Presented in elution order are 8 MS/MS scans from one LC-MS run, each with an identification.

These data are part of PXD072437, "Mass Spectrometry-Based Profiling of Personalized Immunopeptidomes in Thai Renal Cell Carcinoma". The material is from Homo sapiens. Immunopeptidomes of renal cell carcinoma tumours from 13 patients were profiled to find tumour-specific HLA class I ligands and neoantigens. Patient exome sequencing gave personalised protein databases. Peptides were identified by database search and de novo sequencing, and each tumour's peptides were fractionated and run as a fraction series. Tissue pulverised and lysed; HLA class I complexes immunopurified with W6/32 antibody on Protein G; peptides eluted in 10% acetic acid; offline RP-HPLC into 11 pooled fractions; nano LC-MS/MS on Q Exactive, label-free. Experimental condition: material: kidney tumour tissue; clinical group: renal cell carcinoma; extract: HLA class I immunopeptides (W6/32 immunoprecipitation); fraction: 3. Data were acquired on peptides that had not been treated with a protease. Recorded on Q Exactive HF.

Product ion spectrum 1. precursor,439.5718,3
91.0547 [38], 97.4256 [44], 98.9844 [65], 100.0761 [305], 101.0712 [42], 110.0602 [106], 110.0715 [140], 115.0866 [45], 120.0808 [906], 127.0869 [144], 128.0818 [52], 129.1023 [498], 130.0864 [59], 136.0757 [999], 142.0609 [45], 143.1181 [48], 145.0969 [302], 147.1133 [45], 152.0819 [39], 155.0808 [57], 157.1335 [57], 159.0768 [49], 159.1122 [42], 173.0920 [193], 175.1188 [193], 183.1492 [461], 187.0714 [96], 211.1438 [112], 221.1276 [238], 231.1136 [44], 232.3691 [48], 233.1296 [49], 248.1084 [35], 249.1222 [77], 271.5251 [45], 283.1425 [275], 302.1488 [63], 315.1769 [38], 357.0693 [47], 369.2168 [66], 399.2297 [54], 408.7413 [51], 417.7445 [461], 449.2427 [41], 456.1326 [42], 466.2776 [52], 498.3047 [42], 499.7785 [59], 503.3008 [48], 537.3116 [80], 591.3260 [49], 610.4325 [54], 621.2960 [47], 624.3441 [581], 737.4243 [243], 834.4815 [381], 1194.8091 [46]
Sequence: ATFYPLSAYKR
Confidence: confident
Ion assignments:
imm F	120.08
imm Y	136.08
a_2	145.10
b_2-H2O	155.08
internal-SA	159.08
b_2	173.09
y_1	175.12
internal-PL-CO	183.15
internal-PL	211.14
internal-TF-CO	221.13
internal-TF-H2O	231.11
internal-TF	249.12
b_3-H2O	302.15
y_6²⁺	369.22
y_7-H2O²⁺	408.74
y_7²⁺	417.74
y_3	466.28
y_4	537.31
y_5	624.34
y_6	737.42
y_7	834.48

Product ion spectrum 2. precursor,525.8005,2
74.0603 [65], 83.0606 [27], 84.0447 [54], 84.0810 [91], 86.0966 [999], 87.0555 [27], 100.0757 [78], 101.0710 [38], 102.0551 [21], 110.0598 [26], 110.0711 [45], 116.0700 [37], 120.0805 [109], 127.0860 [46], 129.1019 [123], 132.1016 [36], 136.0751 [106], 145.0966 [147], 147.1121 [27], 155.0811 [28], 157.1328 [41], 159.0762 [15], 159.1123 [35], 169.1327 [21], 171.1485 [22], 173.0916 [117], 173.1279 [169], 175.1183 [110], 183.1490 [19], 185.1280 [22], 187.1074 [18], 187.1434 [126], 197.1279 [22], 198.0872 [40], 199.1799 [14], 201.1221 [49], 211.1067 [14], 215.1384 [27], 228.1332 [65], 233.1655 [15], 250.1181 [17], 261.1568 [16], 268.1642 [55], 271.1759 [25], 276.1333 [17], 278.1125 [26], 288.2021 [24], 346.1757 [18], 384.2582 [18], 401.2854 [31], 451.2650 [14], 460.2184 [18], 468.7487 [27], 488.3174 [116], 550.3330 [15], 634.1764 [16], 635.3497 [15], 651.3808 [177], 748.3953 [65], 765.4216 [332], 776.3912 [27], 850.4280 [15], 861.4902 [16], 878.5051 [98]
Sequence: ATINYSLLR
Confidence: confident
Ion assignments:
imm T	74.06
imm L/I	86.10
imm N	87.06
imm Y	136.08
a_2	145.10
b_2-H2O	155.08
b_2	173.09
internal-SL-CO	173.13
y_1	175.12
internal-TI-CO	187.14
internal-TI-H2O	197.13
internal-SL	201.12
internal-TI	215.14
internal-IN	228.13
internal-NY-CO	250.12
b_3-H2O	268.16
y_2-NH3	271.18
internal-NY	278.11
y_2	288.20
y_3-NH3	384.26
y_3	401.29
y_4	488.32
y_5	651.38
y_6-NH3	748.40
y_6	765.42
y_7	878.51

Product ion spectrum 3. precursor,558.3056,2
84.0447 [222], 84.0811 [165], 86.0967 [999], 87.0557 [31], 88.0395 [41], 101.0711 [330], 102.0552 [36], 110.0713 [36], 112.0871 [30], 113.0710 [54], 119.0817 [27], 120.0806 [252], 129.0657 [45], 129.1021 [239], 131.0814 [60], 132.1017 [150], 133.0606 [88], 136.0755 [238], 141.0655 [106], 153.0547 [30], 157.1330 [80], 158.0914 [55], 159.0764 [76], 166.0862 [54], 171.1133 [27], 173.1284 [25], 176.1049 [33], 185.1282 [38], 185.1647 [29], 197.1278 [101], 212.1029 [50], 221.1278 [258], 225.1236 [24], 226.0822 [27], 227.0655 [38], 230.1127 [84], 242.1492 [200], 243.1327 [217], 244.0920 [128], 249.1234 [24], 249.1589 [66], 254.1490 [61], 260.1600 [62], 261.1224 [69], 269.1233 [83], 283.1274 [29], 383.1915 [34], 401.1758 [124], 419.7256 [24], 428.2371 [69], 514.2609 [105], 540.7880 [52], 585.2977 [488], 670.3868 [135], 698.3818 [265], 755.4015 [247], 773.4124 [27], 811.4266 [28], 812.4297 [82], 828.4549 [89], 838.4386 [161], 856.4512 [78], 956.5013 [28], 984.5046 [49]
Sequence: REDLALGTQL
Confidence: confident
Ion assignments:
imm E-H2O	84.04
imm L/I	86.10
imm D	88.04
imm Q	101.07
imm E	102.06
imm R-NH3	112.09
internal-GT-CO	131.08
y_1	132.10
internal-GT-H2O	141.07
internal-LA-CO	157.13
internal-GT	159.08
internal-LG	171.11
internal-LA	185.13
internal-TQ-H2O	212.10
internal-TQ	230.11
y_2-H2O	242.15
y_2-NH3	243.13
y_2	260.16
b_2-NH3	269.12
b_3	401.18
b_8-H2O²⁺	419.73
b_4	514.26
b_5	585.30
a_6	670.39
b_6	698.38
b_7	755.40
a_8	828.45
b_8-H2O	838.44
b_8	856.45
b_9	984.50

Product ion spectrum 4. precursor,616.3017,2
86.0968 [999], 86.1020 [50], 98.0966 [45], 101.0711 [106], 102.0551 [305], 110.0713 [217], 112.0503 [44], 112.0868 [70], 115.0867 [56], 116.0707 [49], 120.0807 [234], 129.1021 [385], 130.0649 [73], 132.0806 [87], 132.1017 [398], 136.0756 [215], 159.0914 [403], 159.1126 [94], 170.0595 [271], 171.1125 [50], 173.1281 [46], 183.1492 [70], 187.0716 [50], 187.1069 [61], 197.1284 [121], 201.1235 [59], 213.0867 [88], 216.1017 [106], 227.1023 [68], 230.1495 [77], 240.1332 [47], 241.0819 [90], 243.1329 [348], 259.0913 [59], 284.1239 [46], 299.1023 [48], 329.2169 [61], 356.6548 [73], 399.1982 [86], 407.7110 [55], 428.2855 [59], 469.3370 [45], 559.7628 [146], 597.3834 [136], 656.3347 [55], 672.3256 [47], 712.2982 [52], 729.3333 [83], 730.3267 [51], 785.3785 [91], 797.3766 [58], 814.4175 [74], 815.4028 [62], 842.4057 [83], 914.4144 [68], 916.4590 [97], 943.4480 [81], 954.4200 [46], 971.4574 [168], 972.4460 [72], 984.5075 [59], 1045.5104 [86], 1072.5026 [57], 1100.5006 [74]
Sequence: WEERQIEEL
Confidence: confident
Ion assignments:
imm L/I	86.10
imm Q	101.07
imm E	102.06
imm R-NH3	112.09
y_1	132.10
imm W	159.09
y_2-H2O	243.13
b_5-NH3²⁺	356.65
b_5-NH3	712.30
b_5	729.33
a_6	814.42
b_6	842.41
y_7	916.46
b_7-NH3	954.42
b_7	971.46
y_8	1045.51
a_8	1072.50
b_8	1100.50

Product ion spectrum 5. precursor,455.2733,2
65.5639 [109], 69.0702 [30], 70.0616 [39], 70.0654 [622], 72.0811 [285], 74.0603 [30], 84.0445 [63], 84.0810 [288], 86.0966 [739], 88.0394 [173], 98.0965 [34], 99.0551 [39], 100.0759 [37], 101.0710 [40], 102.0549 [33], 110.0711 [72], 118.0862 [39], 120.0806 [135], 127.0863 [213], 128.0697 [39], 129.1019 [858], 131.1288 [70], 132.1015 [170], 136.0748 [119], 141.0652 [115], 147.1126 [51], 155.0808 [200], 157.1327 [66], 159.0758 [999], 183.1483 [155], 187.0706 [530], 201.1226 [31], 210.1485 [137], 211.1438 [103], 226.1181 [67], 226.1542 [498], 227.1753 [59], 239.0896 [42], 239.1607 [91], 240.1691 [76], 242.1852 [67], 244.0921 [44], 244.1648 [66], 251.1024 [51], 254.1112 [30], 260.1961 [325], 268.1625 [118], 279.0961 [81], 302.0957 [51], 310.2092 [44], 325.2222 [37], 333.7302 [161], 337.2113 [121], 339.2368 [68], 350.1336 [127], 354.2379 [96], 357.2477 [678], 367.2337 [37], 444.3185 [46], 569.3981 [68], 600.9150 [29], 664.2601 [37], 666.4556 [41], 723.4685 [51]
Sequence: DAGPIVPKI
Confidence: confident
Ion assignments:
imm P	70.07
imm V	72.08
imm K-NH3	84.08
imm L/I	86.10
a_1	88.04
internal-GP-CO	127.09
y_1	132.10
internal-GP	155.08
a_2	159.08
internal-PI-CO	183.15
b_2	187.07
internal-PI	211.14
internal-AGP	226.12
internal-PK	226.15
y_2-H2O	242.19
b_3	244.09
y_2	260.20
internal-GPI	268.16
internal-PIV	310.21
internal-VPK	325.22
y_6²⁺	333.73
y_3-H2O	339.24
y_3	357.25
internal-GPIV	367.23
y_5	569.40
y_6	666.46
y_7	723.47

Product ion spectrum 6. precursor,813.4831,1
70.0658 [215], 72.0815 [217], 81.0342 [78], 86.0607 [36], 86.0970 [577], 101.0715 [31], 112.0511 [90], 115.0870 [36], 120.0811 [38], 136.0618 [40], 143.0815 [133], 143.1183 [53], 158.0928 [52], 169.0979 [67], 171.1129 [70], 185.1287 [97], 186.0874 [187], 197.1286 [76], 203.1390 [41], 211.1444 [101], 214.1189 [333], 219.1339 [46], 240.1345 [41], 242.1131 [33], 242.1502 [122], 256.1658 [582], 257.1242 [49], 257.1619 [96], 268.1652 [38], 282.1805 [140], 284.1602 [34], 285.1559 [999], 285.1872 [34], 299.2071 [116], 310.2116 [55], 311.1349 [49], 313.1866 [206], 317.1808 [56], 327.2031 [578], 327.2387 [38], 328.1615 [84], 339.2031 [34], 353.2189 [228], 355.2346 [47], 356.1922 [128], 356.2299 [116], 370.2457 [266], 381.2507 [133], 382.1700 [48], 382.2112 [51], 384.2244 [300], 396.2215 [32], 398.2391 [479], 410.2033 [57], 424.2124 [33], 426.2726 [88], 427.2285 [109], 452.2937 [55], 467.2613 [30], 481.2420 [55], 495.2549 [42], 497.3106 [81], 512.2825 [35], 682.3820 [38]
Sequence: AAIAAVNAL
Confidence: fairly confident
Ion assignments:
imm V	72.08
imm L/I	86.10
a_2	115.09
b_2	143.08
y_2-H2O	185.13
y_2	203.14
internal-AAV	242.15
b_3	256.17
internal-AVN	285.16
a_4	299.21
y_3	317.18
b_4	327.20
internal-IAAV	355.23
internal-AAVN	356.19
a_5	370.25
b_5	398.24
b_6	497.31
b_8	682.38

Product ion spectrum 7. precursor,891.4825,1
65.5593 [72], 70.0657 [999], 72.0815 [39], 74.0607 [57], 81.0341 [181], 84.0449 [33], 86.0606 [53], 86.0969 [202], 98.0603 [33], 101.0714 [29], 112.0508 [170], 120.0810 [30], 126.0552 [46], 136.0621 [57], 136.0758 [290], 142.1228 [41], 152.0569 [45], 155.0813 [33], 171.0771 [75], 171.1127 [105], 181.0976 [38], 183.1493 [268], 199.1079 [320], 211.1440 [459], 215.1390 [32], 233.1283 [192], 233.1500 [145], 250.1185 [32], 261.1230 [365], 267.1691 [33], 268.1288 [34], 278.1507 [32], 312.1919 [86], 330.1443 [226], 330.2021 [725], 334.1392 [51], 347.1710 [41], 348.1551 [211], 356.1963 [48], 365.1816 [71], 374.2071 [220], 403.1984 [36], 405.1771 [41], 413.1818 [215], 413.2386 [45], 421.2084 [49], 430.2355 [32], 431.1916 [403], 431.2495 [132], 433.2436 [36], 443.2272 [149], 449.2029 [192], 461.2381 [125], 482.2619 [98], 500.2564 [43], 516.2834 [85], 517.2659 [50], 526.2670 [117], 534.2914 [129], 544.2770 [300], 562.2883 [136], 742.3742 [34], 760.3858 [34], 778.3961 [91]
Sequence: IPYSTPTL
Confidence: confident
Ion assignments:
imm P	70.07
imm T	74.06
imm L/I	86.10
imm Y	136.08
internal-TP-CO	171.11
internal-TP-H2O	181.10
a_2	183.15
internal-TP	199.11
b_2	211.14
y_2-H2O	215.14
internal-PY-CO	233.13
y_2	233.15
internal-PY	261.12
y_3-H2O	312.19
internal-PYS-H2O	330.14
y_3	330.20
internal-PYS	348.16
b_3	374.21
y_4-H2O	413.24
y_4	431.25
a_4	433.24
b_4-H2O	443.23
internal-PYST	449.20
b_4	461.24
a_5	534.29
b_5-H2O	544.28
b_5	562.29
b_7-H2O	742.37
b_7	760.39
y_7	778.40

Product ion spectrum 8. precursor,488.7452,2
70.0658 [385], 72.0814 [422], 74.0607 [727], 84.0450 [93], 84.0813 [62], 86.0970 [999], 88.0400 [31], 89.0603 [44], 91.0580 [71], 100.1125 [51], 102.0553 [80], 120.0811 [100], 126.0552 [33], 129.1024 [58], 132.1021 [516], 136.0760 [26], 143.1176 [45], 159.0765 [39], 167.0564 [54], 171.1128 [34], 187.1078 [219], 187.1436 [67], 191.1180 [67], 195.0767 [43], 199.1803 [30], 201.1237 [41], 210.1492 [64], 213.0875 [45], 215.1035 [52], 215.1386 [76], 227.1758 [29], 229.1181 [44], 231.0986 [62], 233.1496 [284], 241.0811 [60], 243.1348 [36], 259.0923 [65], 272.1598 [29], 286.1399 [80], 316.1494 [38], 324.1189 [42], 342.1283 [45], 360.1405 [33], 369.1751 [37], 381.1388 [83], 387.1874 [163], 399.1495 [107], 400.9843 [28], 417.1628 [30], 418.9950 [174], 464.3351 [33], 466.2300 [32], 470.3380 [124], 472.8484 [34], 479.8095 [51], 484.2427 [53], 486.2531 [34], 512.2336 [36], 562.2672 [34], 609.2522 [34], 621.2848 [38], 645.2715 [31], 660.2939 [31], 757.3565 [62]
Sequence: EETGIDVTL
Confidence: confident
Ion assignments:
imm V	72.08
imm T	74.06
imm E-H2O	84.05
imm L/I	86.10
imm D	88.04
a_1	102.06
y_1	132.10
internal-GI-CO	143.12
internal-TG	159.08
internal-GI	171.11
internal-DV-CO	187.11
internal-VT	201.12
internal-DV	215.10
y_2-H2O	215.14
internal-ID	229.12
a_2	231.10
y_2	233.15
b_2-H2O	241.08
b_2	259.09
internal-TGI	272.16
internal-GID	286.14
internal-DVT	316.15
b_3-H2O	342.13
b_3	360.14
internal-TGID	387.19
b_4-H2O	399.15
b_4	417.16
b_5-H2O	512.23
b_6	645.27